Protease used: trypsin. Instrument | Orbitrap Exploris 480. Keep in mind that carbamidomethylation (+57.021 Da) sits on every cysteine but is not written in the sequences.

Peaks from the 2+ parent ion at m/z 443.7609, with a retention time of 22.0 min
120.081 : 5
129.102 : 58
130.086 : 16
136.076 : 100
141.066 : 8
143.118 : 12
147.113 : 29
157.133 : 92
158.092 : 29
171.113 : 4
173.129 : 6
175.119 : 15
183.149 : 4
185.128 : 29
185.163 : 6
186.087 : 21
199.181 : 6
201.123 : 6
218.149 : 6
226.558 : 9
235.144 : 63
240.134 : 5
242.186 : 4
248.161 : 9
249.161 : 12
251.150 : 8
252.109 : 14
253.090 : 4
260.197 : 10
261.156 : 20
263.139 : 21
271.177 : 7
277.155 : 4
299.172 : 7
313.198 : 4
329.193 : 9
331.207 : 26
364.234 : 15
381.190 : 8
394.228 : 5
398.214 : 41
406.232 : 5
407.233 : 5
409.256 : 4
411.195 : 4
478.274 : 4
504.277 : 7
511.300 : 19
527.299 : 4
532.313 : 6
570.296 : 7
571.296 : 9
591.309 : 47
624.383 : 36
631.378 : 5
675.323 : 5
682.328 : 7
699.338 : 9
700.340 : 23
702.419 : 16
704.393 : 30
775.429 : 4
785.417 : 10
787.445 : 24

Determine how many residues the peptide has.
Number of residues: 7.

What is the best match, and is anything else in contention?
VYLIHNK - 0.99

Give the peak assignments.
136.076 (imm Y); 235.144 (a2); 129.102 (y1-H2O); 398.214 (y3); 624.383 (y5); 147.113 (y1); 787.445 (y6); 263.139 (b2); 261.156 (y2); 511.300 (y4); 130.086 (y1-NH3); 364.234 (int(LIH)); 381.190 (y3-NH3); 394.228 (y6++); 478.274 (int(LIHN)); 527.299 (int(YLIH))

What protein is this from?
Periplasmic protein (DUF2233) (Ferpe_0083, H9U9Q2), residues 60 to 66.

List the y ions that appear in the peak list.
y1, y2, y3, y4, y5 and y6.

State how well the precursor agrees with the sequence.
The error is 0.0 ppm relative to the theoretical m/z of 443.7609.

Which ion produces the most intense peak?
The peak at m/z 136.076 comes from imm Y, that is, the immonium ion of tyrosine.